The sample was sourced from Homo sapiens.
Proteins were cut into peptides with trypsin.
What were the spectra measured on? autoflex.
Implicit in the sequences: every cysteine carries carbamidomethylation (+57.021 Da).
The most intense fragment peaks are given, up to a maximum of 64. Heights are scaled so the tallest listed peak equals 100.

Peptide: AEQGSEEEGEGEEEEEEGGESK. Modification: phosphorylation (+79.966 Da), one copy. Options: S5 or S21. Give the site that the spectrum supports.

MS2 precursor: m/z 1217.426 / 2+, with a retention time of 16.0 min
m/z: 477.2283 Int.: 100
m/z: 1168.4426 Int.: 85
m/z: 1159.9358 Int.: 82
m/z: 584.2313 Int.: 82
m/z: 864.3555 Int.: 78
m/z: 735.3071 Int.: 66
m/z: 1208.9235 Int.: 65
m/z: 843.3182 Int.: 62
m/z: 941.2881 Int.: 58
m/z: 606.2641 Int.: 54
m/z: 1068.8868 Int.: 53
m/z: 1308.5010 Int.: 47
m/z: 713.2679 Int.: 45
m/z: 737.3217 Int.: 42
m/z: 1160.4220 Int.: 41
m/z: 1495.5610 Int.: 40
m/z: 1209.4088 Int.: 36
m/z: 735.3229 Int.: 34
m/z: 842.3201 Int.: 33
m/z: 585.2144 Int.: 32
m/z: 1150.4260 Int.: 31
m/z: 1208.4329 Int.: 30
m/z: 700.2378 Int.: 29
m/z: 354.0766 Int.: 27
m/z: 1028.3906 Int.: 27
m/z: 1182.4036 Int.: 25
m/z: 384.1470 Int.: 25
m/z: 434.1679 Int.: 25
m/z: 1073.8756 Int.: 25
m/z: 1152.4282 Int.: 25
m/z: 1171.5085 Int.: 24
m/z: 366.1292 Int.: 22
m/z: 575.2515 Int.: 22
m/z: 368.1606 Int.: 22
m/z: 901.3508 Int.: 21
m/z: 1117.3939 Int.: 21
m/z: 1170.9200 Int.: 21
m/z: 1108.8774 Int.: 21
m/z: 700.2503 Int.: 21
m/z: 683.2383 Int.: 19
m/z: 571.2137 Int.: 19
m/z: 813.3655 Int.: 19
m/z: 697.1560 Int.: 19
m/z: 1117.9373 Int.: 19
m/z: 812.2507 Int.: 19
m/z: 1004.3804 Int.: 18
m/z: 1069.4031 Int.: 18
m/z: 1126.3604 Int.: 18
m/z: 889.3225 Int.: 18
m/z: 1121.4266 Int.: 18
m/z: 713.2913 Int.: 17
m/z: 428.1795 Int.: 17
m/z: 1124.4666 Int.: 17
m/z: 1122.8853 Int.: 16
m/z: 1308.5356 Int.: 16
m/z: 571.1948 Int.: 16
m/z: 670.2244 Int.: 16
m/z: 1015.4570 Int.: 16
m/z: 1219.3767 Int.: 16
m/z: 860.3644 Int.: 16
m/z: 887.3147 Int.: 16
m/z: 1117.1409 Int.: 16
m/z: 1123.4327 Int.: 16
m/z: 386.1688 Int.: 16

S5 is the site: AEQGS[Phospho]EEEGEGEEEEEEGGESK. A fit to y5 at 477.2283, y6 at 606.2641 and y8 at 864.3555 is obtained with S5 and not with S21.

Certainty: 99%
Identified fragments: b4-H2O at 368.1606; b4 at 386.1688; y5 at 477.2283; b6-H3PO4 at 584.2313; y6 at 606.2641; b7-H3PO4 at 713.2679; y7 at 735.3229; b8-H3PO4 at 842.3201; y8 at 864.3555; y19-H3PO4 2+ at 1004.3804; b10-H3PO4 at 1028.3906; y20-NH3 2+ at 1108.8774; y20 2+ at 1117.3939; b10 at 1126.3604; precursor-H3PO4 2+ at 1168.4426; precursor-H2O 2+ at 1208.4329; precursor-NH3 2+ at 1208.9235; y12 at 1308.5010